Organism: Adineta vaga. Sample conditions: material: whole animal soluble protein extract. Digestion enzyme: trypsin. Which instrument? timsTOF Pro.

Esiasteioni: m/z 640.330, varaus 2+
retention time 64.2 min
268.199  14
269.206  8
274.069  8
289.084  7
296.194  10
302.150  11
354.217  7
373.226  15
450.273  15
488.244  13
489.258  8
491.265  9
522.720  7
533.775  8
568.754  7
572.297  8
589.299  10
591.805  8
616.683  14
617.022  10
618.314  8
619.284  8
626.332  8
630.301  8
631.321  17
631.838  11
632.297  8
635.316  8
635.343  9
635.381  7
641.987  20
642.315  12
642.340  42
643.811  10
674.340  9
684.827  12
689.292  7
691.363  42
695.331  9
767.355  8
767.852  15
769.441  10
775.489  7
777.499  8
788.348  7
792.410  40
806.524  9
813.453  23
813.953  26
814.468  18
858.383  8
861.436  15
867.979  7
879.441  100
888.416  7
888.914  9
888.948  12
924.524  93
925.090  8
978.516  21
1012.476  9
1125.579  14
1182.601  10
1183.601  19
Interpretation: PGFVSTGGLDTTK
Posterior probability: 0.99
Chemical formula: C56H90N14O20 | Explained intensity: 31% | Bonds covered: 6 of 12 | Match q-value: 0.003 | Residues the ladder does not order: G7-K13
Identified fragments: y9 879.441, y7 691.363, y8 792.410, y10 978.516, prec-H2O^2 631.321, y9-H2O 861.436, y11 1125.579, b3 302.150, y12 1182.601, b6 589.299, y7-NH3 674.340, y12^2 591.805